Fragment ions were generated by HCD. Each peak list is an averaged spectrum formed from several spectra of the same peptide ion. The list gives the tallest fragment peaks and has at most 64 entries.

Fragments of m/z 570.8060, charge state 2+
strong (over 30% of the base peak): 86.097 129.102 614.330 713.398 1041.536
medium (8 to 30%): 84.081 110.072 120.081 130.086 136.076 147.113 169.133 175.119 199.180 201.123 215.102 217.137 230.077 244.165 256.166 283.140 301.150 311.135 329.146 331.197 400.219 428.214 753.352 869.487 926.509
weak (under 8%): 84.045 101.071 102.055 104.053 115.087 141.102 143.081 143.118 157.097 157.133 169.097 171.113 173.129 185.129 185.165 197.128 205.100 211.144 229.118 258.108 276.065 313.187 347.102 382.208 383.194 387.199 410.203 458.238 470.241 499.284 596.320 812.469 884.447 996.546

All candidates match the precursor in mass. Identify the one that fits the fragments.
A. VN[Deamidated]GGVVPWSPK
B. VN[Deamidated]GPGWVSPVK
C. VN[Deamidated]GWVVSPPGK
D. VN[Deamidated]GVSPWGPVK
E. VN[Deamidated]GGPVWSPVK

VN[Deamidated]GGVVPWSPK, candidate A. Matched fragment ions of the b and y series: 12 for A, 5 for B, 5 for C, 6 for D and 7 for E.

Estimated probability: 0.99
Fragment matches: 147.113 = y1, 244.165 = y2, 331.197 = y3, 614.330 = y5, 713.398 = y6, 812.469 = y7, 869.487 = y8, 926.509 = y9, 1041.536 = y10, 215.102 = b2, 329.146 = b4, 428.214 = b5, 129.102 = y1-H2O, 130.086 = y1-NH3, 313.187 = y3-H2O, 596.320 = y5-H2O, 311.135 = b4-H2O, 410.203 = b5-H2O, 301.150 = a4, 400.219 = a5, 230.077 = int N[Deamidated]GG, 256.166 = int GVV, 470.241 = int VPWS, 84.081 = immonium K-NH3